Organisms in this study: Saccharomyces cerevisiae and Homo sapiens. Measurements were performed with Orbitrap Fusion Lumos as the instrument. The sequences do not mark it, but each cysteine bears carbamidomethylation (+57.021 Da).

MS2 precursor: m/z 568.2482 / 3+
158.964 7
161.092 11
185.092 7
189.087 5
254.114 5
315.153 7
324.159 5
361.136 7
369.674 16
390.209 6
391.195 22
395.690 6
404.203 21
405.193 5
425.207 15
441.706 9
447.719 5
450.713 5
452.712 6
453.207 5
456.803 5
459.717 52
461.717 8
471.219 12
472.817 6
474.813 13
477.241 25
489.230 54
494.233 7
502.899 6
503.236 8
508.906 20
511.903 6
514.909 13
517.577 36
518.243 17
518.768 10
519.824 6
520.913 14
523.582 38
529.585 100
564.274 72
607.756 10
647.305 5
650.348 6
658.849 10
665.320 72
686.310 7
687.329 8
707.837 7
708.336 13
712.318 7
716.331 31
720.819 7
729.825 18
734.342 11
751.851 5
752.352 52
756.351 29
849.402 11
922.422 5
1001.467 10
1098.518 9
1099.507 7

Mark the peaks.
390.209 → y3+
477.241 → y4+
564.274 → y5+
665.320 → y6+
752.352 → y7+
849.402 → y8+
425.207 → y8++
607.756 → y11++
489.230 → b5+
687.329 → b7+
647.305 → y6-H2O+
324.159 → y6-H2O++
734.342 → y7-H2O+
459.717 → y9-H3PO4++
471.219 → b5-H2O+
756.351 → b8-H3PO4+
161.092 → int ST-CO
185.092 → int PS
189.087 → int ST
361.136 → int SSGE

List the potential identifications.
1) KSSGEPTS(ph)PSTSSNTR	98%

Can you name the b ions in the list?
b5 and b7.

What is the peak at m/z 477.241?
m/z 477.241 = y4+; the last 4 residues (SNTR), charge 1+.